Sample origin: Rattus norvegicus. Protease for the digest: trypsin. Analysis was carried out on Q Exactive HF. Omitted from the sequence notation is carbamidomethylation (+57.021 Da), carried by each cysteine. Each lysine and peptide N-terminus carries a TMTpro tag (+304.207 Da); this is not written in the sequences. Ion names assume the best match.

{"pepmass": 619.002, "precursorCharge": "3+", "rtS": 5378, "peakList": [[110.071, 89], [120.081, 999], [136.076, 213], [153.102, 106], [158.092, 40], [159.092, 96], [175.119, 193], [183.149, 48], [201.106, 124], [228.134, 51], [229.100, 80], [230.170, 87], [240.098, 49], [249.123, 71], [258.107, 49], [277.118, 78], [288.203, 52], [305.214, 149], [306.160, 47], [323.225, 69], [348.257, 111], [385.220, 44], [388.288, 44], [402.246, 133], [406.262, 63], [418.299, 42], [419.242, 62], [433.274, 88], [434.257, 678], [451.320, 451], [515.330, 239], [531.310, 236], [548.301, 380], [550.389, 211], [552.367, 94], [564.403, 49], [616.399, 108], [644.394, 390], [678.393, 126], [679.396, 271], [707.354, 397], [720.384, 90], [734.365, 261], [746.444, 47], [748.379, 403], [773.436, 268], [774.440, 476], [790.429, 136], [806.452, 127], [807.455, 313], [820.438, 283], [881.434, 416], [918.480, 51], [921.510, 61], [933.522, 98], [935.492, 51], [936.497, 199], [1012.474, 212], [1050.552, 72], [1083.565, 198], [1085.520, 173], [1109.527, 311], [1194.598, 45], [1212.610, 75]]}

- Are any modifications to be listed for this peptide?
  No, there is none to report.

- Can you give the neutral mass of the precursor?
  1853.984 Da, which is the difference m/z − 1.00728 multiplied by 3.

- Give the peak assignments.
  y(1) 175.119 | y(2) 288.203 | y(3) 402.246 | y(4) 515.330 | y(5) 678.393 | y(6) 806.452 | y(7) 935.492 | b(1) 434.257 | b(2) 531.310 | b(3) 644.394 | b(4) 773.436 | y(1)-NH3 158.092 | y(3)-NH3 385.220 | a(1) 406.262 | a(3) 616.399 | immonium F 120.081 | immonium Y 136.076 | intact tag 305.214

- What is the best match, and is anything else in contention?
  EPLEFEQYLNLR (99%)

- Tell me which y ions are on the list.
  y1, y2, y3, y4, y5, y6 and y7.